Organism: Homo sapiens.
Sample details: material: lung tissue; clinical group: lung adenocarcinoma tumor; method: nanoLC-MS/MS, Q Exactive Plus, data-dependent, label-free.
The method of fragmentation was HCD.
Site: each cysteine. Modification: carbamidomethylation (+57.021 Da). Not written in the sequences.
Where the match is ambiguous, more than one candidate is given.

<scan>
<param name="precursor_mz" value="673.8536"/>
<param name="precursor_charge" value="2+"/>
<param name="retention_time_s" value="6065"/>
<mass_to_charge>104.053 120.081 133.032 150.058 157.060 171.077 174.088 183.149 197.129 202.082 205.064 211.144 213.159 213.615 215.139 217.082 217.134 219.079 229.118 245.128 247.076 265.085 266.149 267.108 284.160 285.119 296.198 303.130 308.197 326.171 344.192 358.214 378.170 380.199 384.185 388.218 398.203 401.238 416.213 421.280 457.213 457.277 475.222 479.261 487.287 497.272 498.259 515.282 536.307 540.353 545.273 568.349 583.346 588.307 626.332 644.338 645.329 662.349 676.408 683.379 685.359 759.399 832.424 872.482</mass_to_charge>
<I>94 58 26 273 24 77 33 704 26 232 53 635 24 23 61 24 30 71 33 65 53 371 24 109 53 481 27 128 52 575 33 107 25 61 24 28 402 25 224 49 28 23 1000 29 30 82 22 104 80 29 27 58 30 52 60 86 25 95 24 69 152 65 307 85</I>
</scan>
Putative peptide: NSTIVFPLPIDM [near certain, 99%]
PTMs: none | Chemical formula: C62H99N13O18S | Monoisotopic mass: 1345.6952 Da | Precursor error: -1.9 ppm | Bonds covered: 10 of 11 | From protein: Stomatin (STOM, P27105) | Protein positions: 264-275 | Observed mass: 1345.693 Da | Stretches of unproven order: N1-S2
Ion assignments:
475.222: y4+
183.149: internal PL-CO
211.144: internal PL
326.171: internal PID
285.119: b3-H2O+
398.203: b4-H2O+
265.085: y2+
832.424: y7+
150.058: y1+
202.082: b2+
416.213: b4+
685.359: y6+
303.130: b3+
358.214: internal FPL
515.282: b5+
662.349: b6+
104.053: imm. M
644.338: b6-H2O+
872.482: b8+
497.272: b5-H2O+
536.307: internal PLPID
245.128: internal FP
759.399: b7+
215.139: internal TI
120.081: imm. F
247.076: y2-H2O+
588.307: y5+
308.197: internal PLP
421.280: internal PLPI
174.088: a2+
229.118: internal ID
217.134: internal FP-CO
487.287: a5+
457.213: y4-H2O+
388.218: a4+
197.129: internal TI-H2O
645.329: b6-NH3+
378.170: y3+
401.238: internal STIV
213.159: internal IV
457.277: internal IVFP
498.259: b5-NH3+